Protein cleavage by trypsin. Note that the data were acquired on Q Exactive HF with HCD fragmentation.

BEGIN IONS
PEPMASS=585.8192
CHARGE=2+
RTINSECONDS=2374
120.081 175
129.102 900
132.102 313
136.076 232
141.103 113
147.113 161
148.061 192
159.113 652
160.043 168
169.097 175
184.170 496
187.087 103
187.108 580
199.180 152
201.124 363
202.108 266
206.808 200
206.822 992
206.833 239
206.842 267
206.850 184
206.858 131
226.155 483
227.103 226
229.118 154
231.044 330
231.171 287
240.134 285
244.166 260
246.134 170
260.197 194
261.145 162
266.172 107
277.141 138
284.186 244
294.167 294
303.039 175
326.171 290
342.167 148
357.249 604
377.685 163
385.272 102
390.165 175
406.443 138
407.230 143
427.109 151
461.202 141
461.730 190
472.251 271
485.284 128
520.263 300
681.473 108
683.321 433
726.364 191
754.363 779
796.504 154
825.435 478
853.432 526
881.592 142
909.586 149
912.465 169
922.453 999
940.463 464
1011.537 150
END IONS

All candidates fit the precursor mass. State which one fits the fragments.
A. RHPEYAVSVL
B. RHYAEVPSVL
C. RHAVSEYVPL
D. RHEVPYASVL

Answer: A

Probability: 99%
Annotation:
  132.10 y1
  136.08 Y immonium
  231.17 y2
  266.17 a2
  277.14 b2-NH3
  294.17 b2
  342.17 b5++
  377.69 b6++
  390.17 int PEY
  461.20 int PEYA
  461.73 b8-H2O++
  520.26 b4
  683.32 b5
  726.36 a6
  754.36 b6
  825.44 a7
  853.43 b7
  912.47 a8
  922.45 b8-H2O
  940.46 b8